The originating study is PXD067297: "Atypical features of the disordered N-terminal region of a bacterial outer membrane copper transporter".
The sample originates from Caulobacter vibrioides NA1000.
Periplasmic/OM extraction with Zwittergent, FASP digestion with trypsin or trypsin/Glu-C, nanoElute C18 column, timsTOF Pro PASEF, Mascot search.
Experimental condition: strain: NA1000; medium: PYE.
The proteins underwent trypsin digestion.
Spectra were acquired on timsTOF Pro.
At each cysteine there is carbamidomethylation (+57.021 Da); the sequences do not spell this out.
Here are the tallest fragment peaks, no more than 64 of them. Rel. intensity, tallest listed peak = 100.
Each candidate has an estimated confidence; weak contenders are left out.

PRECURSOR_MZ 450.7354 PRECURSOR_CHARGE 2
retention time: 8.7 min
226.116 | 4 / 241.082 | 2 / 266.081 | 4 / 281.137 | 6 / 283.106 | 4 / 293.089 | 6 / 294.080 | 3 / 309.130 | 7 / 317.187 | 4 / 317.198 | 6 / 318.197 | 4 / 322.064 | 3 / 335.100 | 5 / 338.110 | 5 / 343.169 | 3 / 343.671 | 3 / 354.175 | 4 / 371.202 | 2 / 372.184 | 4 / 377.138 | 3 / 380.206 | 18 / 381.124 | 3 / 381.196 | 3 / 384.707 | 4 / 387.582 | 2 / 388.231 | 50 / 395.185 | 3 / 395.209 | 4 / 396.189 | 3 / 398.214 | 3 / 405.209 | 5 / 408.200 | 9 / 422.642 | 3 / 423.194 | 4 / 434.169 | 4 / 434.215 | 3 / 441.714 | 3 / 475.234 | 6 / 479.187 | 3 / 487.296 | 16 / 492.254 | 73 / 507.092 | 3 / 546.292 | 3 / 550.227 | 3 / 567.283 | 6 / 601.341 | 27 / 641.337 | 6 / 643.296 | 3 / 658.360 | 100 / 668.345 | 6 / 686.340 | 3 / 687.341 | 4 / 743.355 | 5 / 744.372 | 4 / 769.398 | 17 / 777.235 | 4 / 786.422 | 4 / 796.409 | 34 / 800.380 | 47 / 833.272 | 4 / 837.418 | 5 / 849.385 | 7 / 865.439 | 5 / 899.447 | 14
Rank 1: NQGNVAAAR
Confidence in the match: 99%
PTMs: none
Formula: C35H61N15O13
Calculated monoisotopic mass: 899.4573 Da
Precursor error: -1.2 ppm
Matched intensity: 38%
Backbone bonds with an ion: 6 of 8
Species: Caulobacter vibrioides
Labelled peaks:
b3-NH3: 283.11
y3: 317.20
y4-NH3: 371.20
y4: 388.23
y5: 487.30
y6: 601.34
y7-NH3: 641.34
y7: 658.36
y8-NH3: 769.40
y8: 786.42
Looks chimeric with: VGGGHPGYR/2 at m/z 450.23, with b5 408.20, y4 492.25, y6 686.34, y7 743.36, y8 800.38